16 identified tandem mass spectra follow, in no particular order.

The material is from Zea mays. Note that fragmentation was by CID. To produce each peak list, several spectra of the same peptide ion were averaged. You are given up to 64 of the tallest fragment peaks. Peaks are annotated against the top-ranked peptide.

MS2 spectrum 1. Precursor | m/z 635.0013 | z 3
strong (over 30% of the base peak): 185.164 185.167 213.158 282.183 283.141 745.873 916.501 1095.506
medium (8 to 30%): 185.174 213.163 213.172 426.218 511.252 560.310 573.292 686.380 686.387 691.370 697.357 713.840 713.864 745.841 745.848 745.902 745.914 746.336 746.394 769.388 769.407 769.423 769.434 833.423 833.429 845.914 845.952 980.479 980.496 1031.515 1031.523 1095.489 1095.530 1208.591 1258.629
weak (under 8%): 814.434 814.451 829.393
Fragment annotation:
ion	m/z
y3	426.218
y4	573.292
y5	686.380
y6	833.423
y7	980.479
y8	1095.506
y9	1208.591
y11^2+	697.357
y12^2+	745.873
y14^2+	845.914
b2	213.158
y6-CH4SO	769.407
y8-CH4SO	1031.515
y10-CH4SO	1258.629
y12-CH4SO^2+	713.864
b3-H2O	282.183
a2	185.164
internal PAN	283.141
internal PANLD	511.252
Candidate: IVSLPANLDFM(+15.99)IFNHR
Assignment confidence: confident
Next best: n/a
Elemental formula: C87H135N23O23S | Cleavages seen: 10 of 15

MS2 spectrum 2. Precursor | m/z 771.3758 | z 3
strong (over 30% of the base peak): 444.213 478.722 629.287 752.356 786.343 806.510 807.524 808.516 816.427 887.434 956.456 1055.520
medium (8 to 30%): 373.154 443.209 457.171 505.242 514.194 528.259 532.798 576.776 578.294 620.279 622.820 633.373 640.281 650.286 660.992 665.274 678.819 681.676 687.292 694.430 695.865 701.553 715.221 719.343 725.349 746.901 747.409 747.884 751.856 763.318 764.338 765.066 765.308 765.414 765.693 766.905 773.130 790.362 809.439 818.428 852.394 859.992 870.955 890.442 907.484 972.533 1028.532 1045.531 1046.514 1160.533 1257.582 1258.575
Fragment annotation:
ion	m/z
y5	505.242
y7	719.343
y8	790.362
y9	887.434
y9^2+	444.213
y11	1045.531
y12	1160.533
y13	1257.582
y13^2+	629.287
y14^2+	678.819
b6	786.343
b7^2+	443.209
b8	956.456
b8^2+	478.722
b9	1055.520
b9^2+	528.259
b10^2+	576.776
y13-H2O^2+	620.279
precursor-NH3^3+	765.693
y13 M+1	1258.575
Candidate: HPEFQFVAVPDGTPADVAAMGR
Assignment confidence: probable
Next best: n/a
Elemental formula: C103H154N28O31S | Cleavages seen: 10 of 21

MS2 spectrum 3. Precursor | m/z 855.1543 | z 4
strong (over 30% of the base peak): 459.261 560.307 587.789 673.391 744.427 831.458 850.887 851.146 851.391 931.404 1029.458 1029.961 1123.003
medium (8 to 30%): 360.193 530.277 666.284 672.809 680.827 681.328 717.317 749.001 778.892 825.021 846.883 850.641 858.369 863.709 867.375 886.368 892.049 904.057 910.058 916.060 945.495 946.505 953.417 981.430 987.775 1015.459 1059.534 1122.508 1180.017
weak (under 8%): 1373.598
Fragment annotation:
ion	m/z
y3	360.193
y4	459.261
y5	560.307
y6	673.391
y7	744.427
y8	831.458
y9	945.495
y10	1059.534
y10^2+	530.277
y11^2+	587.789
y12^2+	680.827
y14^2+	778.892
b16^2+	867.375
b18^2+	931.404
b20^2+	1029.458
b21^2+	1122.508
b22^2+	1180.017
b23^3+	825.021
b25^3+	892.049
b27^3+	953.417
b16-H2O^2+	858.369
precursor-H2O^4+	850.641
precursor-NH3^4+	850.887
y12^2+ M+1	681.328
precursor-NH3^4+ M+1	851.146
precursor-NH3^4+ M+2	851.391
b20^2+ M+1	1029.961
b21^2+ M+1	1123.003
Candidate: HRPSSGSNSSFWTTNSGAPVWN(+0.98)NNSALTVGQR
Assignment confidence: probable
Next best: n/a
Elemental formula: C145H217N47O50 | Cleavages seen: 12 of 31

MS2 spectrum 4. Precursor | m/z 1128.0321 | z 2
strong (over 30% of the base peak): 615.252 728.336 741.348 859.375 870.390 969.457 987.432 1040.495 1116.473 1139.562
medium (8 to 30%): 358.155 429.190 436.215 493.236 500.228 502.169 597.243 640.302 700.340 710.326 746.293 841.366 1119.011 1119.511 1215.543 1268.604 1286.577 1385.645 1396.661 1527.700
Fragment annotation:
ion	m/z
y4	436.215
y5	493.236
y6	640.302
y7	741.348
y8	870.390
y9	969.457
y10	1040.495
y11	1139.562
y12	1268.604
y13	1396.661
y14	1527.700
b3	358.155
b4	429.190
b5	500.228
b6	615.252
b7	728.336
b8	859.375
b9	987.432
b10	1116.473
b11	1215.543
b12	1286.577
b13	1385.645
b6-H2O	597.243
b7-H2O	710.326
b8-H2O	841.366
a7	700.340
precursor-H2O^2+	1119.011
precursor-NH3^2+	1119.511
Candidate: IDEAADLMQEVAVETFGSMAK
Assignment confidence: confident
Next best: n/a
Elemental formula: C96H155N23O35S2 | Cleavages seen: 15 of 20

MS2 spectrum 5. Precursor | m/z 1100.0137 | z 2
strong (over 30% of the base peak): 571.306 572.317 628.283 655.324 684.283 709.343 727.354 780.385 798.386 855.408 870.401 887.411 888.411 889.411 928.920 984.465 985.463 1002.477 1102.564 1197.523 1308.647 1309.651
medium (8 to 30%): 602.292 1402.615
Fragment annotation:
ion	m/z
y6	684.283
y11	1197.523
y18^2+	928.920
b6	628.283
b7	727.354
b8	798.386
b9	855.408
b10	1002.477
b14	1402.615
b7-H2O	709.343
b8-H2O	780.385
b10-H2O	984.465
b10-H2O M+1	985.463
Candidate: LDNPTSVAGFPSSEIYSSDGR
Assignment confidence: probable
Next best: n/a
Elemental formula: C94H143N25O36 | Cleavages seen: 8 of 20

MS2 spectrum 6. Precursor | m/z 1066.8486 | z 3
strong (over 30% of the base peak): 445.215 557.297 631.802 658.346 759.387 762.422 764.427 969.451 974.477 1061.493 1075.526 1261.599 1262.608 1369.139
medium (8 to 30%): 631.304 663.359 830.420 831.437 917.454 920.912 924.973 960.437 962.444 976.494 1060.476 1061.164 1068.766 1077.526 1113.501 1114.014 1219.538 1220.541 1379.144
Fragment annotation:
ion	m/z
y5	557.297
y6	658.346
y7	759.387
y8	830.420
y9	917.454
y11	1075.526
y12	1261.599
y12^2+	631.304
b6	663.359
b7	762.422
b17^2+	969.451
b22^2+	1220.541
b17-H2O^2+	960.437
b25-H2O^2+	1369.139
precursor-NH3^3+	1061.164
y8 M+1	831.437
precursor-NH3^3+ M+1	1061.493
y12 M+1	1262.608
Candidate: HLPLAMVPDQWYDTNGVWTGSATTLPDGR
Assignment confidence: probable
Next best: n/a
Elemental formula: C143H212N38O44S | Cleavages seen: 9 of 28

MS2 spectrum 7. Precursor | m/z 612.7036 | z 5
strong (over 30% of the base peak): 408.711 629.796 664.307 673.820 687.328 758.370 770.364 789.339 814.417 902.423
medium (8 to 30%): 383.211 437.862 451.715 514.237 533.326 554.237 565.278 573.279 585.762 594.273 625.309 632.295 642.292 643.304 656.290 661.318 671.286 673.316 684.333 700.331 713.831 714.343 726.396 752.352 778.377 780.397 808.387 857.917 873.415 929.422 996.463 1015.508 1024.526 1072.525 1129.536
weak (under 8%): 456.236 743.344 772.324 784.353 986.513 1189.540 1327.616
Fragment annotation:
ion	m/z
y3	383.211
y4	514.237
y5	661.318
y6	758.370
y9	1072.525
y10^2+	594.273
y12^2+	687.328
y14^2+	808.387
y15^2+	857.917
b5	573.279
b7	789.339
b8	902.423
b8^2+	451.715
b9	1015.508
b10	1129.536
b10^2+	565.278
b11^2+	629.796
b12^2+	673.316
y10-NH3^2+	585.762
y13-NH3^2+	743.344
b6-H2O	642.292
b7-NH3	772.324
b12-H2O	1327.616
b12-H2O^2+	664.307
b13-H2O^2+	713.831
b13-NH3^2+	714.343
Candidate: KGHSYSEIINESVIESVDSLNPFMHAR
Assignment confidence: confident
Next best: n/a
Elemental formula: C133H207N37O44S | Cleavages seen: 15 of 26

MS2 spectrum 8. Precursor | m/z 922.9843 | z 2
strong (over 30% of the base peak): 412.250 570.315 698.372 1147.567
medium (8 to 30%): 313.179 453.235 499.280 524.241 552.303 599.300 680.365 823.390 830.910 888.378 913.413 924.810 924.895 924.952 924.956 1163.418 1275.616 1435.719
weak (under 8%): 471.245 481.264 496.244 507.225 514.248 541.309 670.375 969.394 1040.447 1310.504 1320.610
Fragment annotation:
ion	m/z
y7	823.390
y11	1147.567
y12	1275.616
y16^2+	830.910
b3	313.179
b4	412.250
b5	499.280
b6	570.315
b7	698.372
b5-H2O	481.264
b6-H2O	552.303
b7-H2O	680.365
a7	670.375
Candidate: LAQVSAQPGGLSYNNIGR
Assignment confidence: probable
Next best: n/a
Elemental formula: C79H129N25O26 | Cleavages seen: 7 of 17

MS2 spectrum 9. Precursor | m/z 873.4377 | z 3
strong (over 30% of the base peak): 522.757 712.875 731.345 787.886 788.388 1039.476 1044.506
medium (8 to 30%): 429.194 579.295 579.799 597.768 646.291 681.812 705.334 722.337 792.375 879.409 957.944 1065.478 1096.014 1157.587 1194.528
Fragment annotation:
ion	m/z
y9	1044.506
y9^2+	522.757
y10	1157.587
y10^2+	579.295
y13^2+	712.875
b7	792.375
b8	879.409
b9	1065.478
b10	1194.528
b10^2+	597.768
b11^2+	646.291
b12^2+	681.812
b13^2+	731.345
b14^2+	787.886
b13-H2O^2+	722.337
y10^2+ M+1	579.799
b14^2+ M+1	788.388
Candidate: IHLDEPSSWEPAVLPLESVDEQK
Assignment confidence: probable
Next best: n/a
Elemental formula: C117H180N28O40 | Cleavages seen: 8 of 22

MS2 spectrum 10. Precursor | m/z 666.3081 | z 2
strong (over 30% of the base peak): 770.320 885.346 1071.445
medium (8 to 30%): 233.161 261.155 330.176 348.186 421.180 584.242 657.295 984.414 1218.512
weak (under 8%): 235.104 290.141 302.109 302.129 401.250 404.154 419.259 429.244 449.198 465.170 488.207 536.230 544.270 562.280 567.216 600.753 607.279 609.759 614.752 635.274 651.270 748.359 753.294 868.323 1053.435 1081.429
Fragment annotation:
ion	m/z
y2	290.141
y3	421.180
y4	584.242
y5	770.320
y6	885.346
y7	984.414
y8	1071.445
y8^2+	536.230
y9	1218.512
y9^2+	609.759
b2	261.155
b3	348.186
b5	562.280
b6	748.359
y3-NH3	404.154
y4-NH3	567.216
y5-NH3	753.294
y6-NH3	868.323
y8-H2O	1053.435
y9-H2O^2+	600.753
b3-H2O	330.176
b4-H2O	429.244
b5-H2O	544.270
a2	233.161
precursor-H2O^2+	657.295
internal FS	235.104
internal DW	302.109
internal SVD	302.129
internal FSVD	449.198
internal DWY	465.170
internal SVDW	488.207
Candidate: LFSVDWYMDR
Assignment confidence: confident
Next best: n/a
Elemental formula: C62H86N14O17S | Cleavages seen: 8 of 9

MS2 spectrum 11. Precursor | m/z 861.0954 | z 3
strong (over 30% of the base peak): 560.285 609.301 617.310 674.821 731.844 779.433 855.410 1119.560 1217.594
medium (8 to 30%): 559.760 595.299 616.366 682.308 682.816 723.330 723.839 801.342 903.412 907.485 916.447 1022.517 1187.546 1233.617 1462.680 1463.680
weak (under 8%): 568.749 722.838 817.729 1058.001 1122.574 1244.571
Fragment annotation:
ion	m/z
y5	616.366
y6	779.433
y8	907.485
y9	1022.517
y10	1119.560
y10^2+	560.285
y11	1233.617
y11^2+	617.310
y12^2+	682.816
y13	1463.680
b10^2+	559.760
b11	1217.594
b11^2+	609.301
b12^2+	674.821
b13	1462.680
b13^2+	731.844
y13-NH3^2+	723.839
b13-H2O^2+	722.838
b13-NH3^2+	723.330
precursor-NH3^3+	855.410
Candidate: IVEQGPHDELVMNPDGAYSQLIR
Assignment confidence: probable
Next best: n/a
Elemental formula: C112H177N31O37S | Cleavages seen: 8 of 22

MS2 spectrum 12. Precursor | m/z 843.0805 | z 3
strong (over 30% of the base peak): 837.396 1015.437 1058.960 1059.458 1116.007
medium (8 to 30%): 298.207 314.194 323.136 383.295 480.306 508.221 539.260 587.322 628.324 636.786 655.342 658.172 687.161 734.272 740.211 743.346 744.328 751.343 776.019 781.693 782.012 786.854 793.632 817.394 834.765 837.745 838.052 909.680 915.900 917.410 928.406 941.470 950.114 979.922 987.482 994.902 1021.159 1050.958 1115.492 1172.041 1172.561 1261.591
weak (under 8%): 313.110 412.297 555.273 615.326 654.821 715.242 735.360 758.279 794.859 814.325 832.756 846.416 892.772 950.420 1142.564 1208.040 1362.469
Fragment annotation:
ion	m/z
y8	928.406
y9	1015.437
y9^2+	508.221
y12^2+	636.786
y18^2+	979.922
y20^2+	1058.960
y21^2+	1115.492
y22^2+	1172.041
y22^3+	781.693
b3	298.207
b9	941.470
b11	1142.564
b5-H2O	480.306
precursor-NH3^3+	837.396
precursor-NH3^3+ M+1	837.745
y20^2+ M+1	1059.458
y21^2+ M+1	1116.007
y22^2+ M+1	1172.561
Candidate: IALLSAENESNISGISSDDQAQHK
Assignment confidence: probable
Next best: n/a
Elemental formula: C104H171N31O42 | Cleavages seen: 9 of 23

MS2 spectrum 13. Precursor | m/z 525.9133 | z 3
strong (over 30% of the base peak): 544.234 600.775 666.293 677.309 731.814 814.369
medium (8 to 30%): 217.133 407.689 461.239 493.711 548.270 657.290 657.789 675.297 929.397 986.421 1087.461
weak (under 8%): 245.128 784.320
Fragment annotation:
ion	m/z
y4	461.239
y5	548.270
y6	677.309
y7	814.369
y7^2+	407.689
y8	929.397
y9	986.421
y9^2+	493.711
y10	1087.461
y10^2+	544.234
y11^2+	600.775
y12^2+	666.293
y13^2+	731.814
b2	245.128
y12-H2O^2+	657.290
a2	217.133
y12-H2O^2+ M+1	657.789
Candidate: IMMLTGDHESSAQR
Assignment confidence: confident
Next best: n/a
Elemental formula: C63H106N20O23S2 | Cleavages seen: 10 of 13

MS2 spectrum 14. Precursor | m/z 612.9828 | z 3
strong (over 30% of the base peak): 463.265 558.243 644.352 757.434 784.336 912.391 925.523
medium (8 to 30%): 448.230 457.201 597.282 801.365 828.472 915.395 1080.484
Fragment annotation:
ion	m/z
y4	448.230
y6	644.352
y7	757.434
y8	828.472
y9	925.523
y9^2+	463.265
b6	558.243
b8	784.336
b9	912.391
b11	1080.484
b12^2+	597.282
Candidate: KEN(+0.98)GGAPEQPALPVAETK
Assignment confidence: probable
Next best: n/a
Elemental formula: C79H129N21O29 | Cleavages seen: 7 of 17

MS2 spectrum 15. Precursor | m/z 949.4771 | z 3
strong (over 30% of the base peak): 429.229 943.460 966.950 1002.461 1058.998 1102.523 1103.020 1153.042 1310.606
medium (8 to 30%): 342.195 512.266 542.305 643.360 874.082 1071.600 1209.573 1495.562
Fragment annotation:
ion	m/z
y10	1071.600
y18^2+	966.950
y19^2+	1002.461
y20^2+	1058.998
y21^2+	1102.523
y22^2+	1153.042
y23^2+	1209.573
y25^2+	1310.606
y25^3+	874.082
b3	342.195
b4	429.229
b5	542.305
b6	643.360
precursor-H2O^3+	943.460
y21^2+ M+1	1103.020
Candidate: IIDSLTSLANEHGGDHDAGQEIELALK
Assignment confidence: probable
Next best: n/a
Elemental formula: C121H196N34O45 | Cleavages seen: 9 of 26

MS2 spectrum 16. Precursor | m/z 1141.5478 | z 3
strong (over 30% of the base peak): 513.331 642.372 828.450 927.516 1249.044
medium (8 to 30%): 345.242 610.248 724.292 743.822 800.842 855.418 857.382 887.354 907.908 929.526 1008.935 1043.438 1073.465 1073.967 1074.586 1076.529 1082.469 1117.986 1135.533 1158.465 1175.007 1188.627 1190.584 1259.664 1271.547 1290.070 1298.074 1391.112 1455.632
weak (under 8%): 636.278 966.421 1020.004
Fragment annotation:
ion	m/z
y3	345.242
y5	513.331
y6	642.372
y7	828.450
y8	927.516
y9	1074.586
y10	1188.627
y11	1259.664
y15^2+	855.418
y20^2+	1076.529
y22^2+	1190.584
b7	610.248
b8	724.292
b9	887.354
b11	1043.438
b12	1158.465
b13	1271.547
b13^2+	636.278
b15^2+	743.822
b17^2+	800.842
b18^2+	857.382
b19^2+	907.908
b21^2+	1008.935
b22^2+	1082.469
b23^2+	1117.986
b24^2+	1175.007
b26^2+	1298.074
b27^2+	1391.112
b28^2+	1455.632
b22-H2O^2+	1073.465
precursor-H2O^3+	1135.533
b22-H2O^2+ M+1	1073.967
Candidate: HASGEGANYGVDINTGGITDSFANFVWEPAVVK
Assignment confidence: confident
Next best: n/a
Elemental formula: C153H224N40O50 | Cleavages seen: 19 of 32